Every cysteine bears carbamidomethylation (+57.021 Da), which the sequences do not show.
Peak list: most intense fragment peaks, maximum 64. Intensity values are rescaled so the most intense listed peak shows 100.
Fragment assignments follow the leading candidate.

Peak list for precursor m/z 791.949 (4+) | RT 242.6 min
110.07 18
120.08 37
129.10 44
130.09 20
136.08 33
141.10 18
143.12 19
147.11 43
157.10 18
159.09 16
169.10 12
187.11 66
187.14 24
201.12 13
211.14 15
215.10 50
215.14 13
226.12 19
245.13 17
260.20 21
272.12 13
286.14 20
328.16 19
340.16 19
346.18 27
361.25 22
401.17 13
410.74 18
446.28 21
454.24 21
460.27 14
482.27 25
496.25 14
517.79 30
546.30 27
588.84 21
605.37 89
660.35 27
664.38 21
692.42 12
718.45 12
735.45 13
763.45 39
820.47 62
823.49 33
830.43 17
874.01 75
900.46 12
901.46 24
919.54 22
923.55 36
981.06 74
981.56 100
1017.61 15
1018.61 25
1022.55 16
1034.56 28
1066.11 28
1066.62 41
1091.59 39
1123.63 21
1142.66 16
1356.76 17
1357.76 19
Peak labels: 120.08 -> imm(F) | 129.10 -> y1-H2O | 130.09 -> y1-NH3 | 141.10 -> a2 | 147.11 -> y1 | 157.10 -> VG internal | 169.10 -> b2 | 187.11 -> VN(deam)-CO internal | 187.14 -> TI-CO internal | 201.12 -> VT internal | 211.14 -> PL internal | 215.10 -> VN(deam) internal | 215.14 -> TI internal | 245.13 -> PF internal | 260.20 -> y2 | 272.12 -> GVN(deam) internal | 286.14 -> N(deam)GL internal | 328.16 -> PFT-H2O internal | 346.18 -> PFT internal | 361.25 -> y3 | 401.17 -> N(deam)GLD internal | 410.74 -> b8 2+ | 454.24 -> b4 | 460.27 -> b9 2+ | 517.79 -> b10 2+ | 546.30 -> b11 2+ | 605.37 -> y5 | 660.35 -> b13 2+ | 664.38 -> b6 | 718.45 -> y6 | 735.45 -> a7 | 763.45 -> b7 | 820.47 -> b8 | 823.49 -> y14 2+ | 874.01 -> y15 2+ | 919.54 -> b9 | 923.55 -> y16 2+ | 981.06 -> y17 2+ | 981.56 -> y17 2+ M+1 | 1034.56 -> b10 | 1066.11 -> y19 2+ | 1066.62 -> y19 2+ M+1 | 1091.59 -> b11 | 1123.63 -> y20 2+
Suggested sequence: APERPLVGVN(deam)GLDVTSLRPFDLVIPFTIK (confidence 99%)
Chemical formula: C147H238N36O41
Calculated monoisotopic mass: 3163.7645 Da
Cleavages seen: 17 of 28
Protein match: Filamin-A (FLNA, P21333)
Observed mass: 3163.767 Da
Residues whose order the peaks leave open: A1-P2, E3-R4, P5-L6, S16-V23, P25-F26

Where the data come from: The sample is from Homo sapiens. Sample details: material: cells; extract: HLA class I bound peptides (immunoprecipitation); fraction: SCX fraction 3. The method of fragmentation was HCD.